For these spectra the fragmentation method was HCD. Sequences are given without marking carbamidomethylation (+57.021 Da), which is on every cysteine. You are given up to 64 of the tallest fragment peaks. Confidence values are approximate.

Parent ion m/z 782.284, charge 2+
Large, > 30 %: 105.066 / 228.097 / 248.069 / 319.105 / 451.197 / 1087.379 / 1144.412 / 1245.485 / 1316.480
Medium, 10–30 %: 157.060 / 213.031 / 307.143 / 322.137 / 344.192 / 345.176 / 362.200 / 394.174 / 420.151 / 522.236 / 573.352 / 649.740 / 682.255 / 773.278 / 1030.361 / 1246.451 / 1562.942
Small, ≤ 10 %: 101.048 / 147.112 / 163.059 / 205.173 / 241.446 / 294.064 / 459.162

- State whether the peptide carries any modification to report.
  None to report.

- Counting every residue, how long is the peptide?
  Length: 15 residues.

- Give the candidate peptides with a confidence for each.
  SCATGGSCTCAGSCK
Probability correct: 99%

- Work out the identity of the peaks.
  147.112 y1; 248.069 b2; 307.143 y2; 319.105 b3; 394.174 y3; 420.151 b4; 451.197 y4; 459.162 b5-H2O; 522.236 y5; 649.740 y13-H2O^2; 682.255 y6; 773.278 precursor-H2O^2; 1030.361 y9; 1087.379 y10; 1144.412 y11; 1245.485 y12; 1316.480 y13

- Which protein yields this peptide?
  Metallothionein-1E (MT1E, P04732), residues 6 to 20.

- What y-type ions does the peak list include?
  y1, y2, y3, y4, y5, y6, y9, y10, y11, y12 and y13.